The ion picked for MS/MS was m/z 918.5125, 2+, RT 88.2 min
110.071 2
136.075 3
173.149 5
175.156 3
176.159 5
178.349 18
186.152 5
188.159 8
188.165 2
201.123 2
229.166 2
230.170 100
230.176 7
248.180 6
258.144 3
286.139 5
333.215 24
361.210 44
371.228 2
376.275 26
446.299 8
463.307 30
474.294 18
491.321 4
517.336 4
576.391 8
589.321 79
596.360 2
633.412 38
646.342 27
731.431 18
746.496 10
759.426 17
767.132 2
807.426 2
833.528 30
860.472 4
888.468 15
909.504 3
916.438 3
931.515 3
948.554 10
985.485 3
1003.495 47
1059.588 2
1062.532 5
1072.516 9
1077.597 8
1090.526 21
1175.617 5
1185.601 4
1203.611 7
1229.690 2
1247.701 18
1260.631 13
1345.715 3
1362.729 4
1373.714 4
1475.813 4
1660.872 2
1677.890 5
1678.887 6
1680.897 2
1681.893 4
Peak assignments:
y1 376.275
y2 463.307
y3 576.391
y4 633.412
y5 746.496
y6 833.528
y7 948.554
y8 1077.597
y10 1247.701
y11 1362.729
y12 1475.813
b1 361.210
b2 474.294
b3 589.321
b4 646.342
b5 759.426
b6 888.468
b7 1003.495
b8 1090.526
b9 1203.611
b10 1260.631
b11 1373.714
y8-H2O 1059.588
y10-H2O 1229.690
y11-NH3 1345.715
b7-H2O 985.485
b8-H2O 1072.516
b9-H2O 1185.601
a1 333.215
a2 446.299
a5 731.431
a6 860.472
a8 1062.532
a9 1175.617
precursor-H2O 2+ 909.504
SI internal 201.123
SIG internal 258.144
LN(+0.98)G internal 286.139
SIGL internal 371.228
tag ion 230.170
Assignment: (+229.16)-MLN(+0.98)GLEDSIGLSK(+229.16) (0.99)
Mods: a TMT 6/10/11-plex tag on the N-terminus, deamidation on N3 and a TMT 6/10/11-plex tag on K13
Calculated monoisotopic mass: 1835.0116 Da
Precursor mass error: -0.6 ppm
Matched intensity: 87%
Bonds covered: 12 of 12
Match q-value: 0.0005
Observed mass: 1835.010 Da
Stretches of unproven order: none

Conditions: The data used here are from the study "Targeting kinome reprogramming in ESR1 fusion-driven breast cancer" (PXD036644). Species in the dataset: Homo sapiens and Mus musculus. Recorded for this sample: material: patient-derived xenograft tumor; clinical group: ER-positive breast cancer; fraction: 04. Digestion was done with trypsin. Acquisition: HCD on LTQ Orbitrap.